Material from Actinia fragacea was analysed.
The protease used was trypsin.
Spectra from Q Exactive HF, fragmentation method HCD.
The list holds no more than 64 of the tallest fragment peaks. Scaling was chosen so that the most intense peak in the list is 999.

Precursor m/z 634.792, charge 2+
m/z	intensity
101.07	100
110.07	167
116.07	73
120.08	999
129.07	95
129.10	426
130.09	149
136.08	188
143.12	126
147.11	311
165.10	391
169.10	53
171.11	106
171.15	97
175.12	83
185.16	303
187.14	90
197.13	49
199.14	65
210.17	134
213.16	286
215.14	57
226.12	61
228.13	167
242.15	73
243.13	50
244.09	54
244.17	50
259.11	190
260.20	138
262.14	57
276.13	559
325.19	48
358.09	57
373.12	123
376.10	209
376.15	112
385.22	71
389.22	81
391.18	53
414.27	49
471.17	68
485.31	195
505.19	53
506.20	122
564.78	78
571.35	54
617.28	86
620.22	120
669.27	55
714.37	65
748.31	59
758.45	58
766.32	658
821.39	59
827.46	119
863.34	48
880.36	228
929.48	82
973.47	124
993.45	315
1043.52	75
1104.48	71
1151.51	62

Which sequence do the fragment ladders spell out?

The precursor ion at m/z 634.792 carries charge 2+, so its neutral mass is 1267.569 Da.

y series, C-terminal residue first, counted from water plus a proton (19.018):
y1 147.11: +128.09 = K
y2 262.14: +115.03 = D
y3 391.18: +129.04 = E
y4 506.20: +115.02 = D
y5 669.27: +163.07 = Y
y6 766.32: +97.05 = P
y7 880.36: +114.04 = N
y8 993.45: +113.09 = L/I
Last y -> MH+ (whole peptide): 275.13 = possibly F + Q, or K + M(+15.99) (order not shown)

b series, reading in from the N-terminus, initial value a proton (1.007):
b2 276.13: +275.12 = possibly F + Q, or K + M(+15.99) (order not shown)
b3 389.22: +113.09 = L/I

From these steps alone: [gap 275.12]LNPYDEDK. Mass does not tell L from I, so L stands for either.

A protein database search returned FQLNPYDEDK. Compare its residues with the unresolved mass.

FQ weighs 275.127, for the gap of 275.12.
The whole peptide comes to 1267.572 Da, against 1267.569 measured.

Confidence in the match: confident
Annotated peaks:
Q immonium	101.07
F immonium	120.08
y1-H2O+	129.10
y1-NH3+	130.09
Y immonium	136.08
y1+	147.11
internal LN	228.13
internal QL	242.15
b2-NH3+	259.11
y2+	262.14
b2+	276.13
internal LNP	325.19
internal PYD	376.15
b3+	389.22
y3+	391.18
internal PYDE	505.19
y4+	506.20
internal PYDED	620.22
y5+	669.27
y6-H2O+	748.31
y6+	766.32
y7-NH3+	863.34
y7+	880.36
y8+	993.45